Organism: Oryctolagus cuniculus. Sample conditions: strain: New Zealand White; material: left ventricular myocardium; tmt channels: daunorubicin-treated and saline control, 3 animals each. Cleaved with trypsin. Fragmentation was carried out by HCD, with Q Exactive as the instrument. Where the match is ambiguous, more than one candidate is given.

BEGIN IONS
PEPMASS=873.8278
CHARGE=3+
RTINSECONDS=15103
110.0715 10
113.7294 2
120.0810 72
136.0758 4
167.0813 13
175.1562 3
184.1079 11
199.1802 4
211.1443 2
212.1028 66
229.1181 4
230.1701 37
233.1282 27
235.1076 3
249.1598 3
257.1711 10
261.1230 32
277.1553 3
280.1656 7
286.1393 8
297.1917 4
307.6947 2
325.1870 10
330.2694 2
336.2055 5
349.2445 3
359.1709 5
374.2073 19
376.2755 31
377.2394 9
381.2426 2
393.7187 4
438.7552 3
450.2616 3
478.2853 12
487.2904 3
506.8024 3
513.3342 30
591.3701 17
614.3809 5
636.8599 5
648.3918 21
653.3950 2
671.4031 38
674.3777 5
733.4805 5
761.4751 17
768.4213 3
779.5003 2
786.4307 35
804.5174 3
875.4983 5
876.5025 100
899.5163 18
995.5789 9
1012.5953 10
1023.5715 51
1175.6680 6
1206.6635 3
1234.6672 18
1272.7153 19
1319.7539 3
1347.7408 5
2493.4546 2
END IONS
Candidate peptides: {"[TMT6plex]-FTLGLDFPNLPYLIDGTHK[TMT6plex]": "99%"}
PTMs: a TMT 6/10/11-plex tag on the N-terminus and a TMT 6/10/11-plex tag on K19
Precursor mass error: +3.9 ppm
Cleavages seen: 17 of 18
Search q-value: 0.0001
Fragment matches: 110.07 -> imm. H, 120.08 -> imm. F, 136.08 -> imm. Y, 184.11 -> int. PN-CO, 211.14 -> int. LP, 212.10 -> int. PN, 229.12 -> int. LD, 230.17 -> whole tag, 233.13 -> int. PY-CO, 249.16 -> int. YL-CO, 257.17 -> y2^2+, 261.12 -> int. PY, 277.16 -> int. YL, 286.14 -> int. GLD, 307.69 -> y3^2+, 325.19 -> int. PNL, 336.21 -> y4^2+, 349.24 -> a1, 359.17 -> int. FPN, 374.21 -> int. LPY, 376.28 -> y1, 377.24 -> b1, 393.72 -> y5^2+, 450.26 -> y6^2+, 478.29 -> b2, 487.29 -> int. LPYL, 506.80 -> y7^2+, 513.33 -> y2, 591.37 -> b3, 614.38 -> y3, 636.86 -> y9^2+, 648.39 -> b4, 653.40 -> y4-H2O, 671.40 -> y4, 733.48 -> a5, 761.48 -> b5, 768.42 -> y5-H2O, 786.43 -> y5, 876.50 -> b6, 899.52 -> y6, 995.58 -> y7-NH3, 1012.60 -> y7, 1023.57 -> b7, 1175.67 -> y8, 1206.66 -> a9, 1234.67 -> b9, 1272.72 -> y9, 1319.75 -> a10, 1347.74 -> b10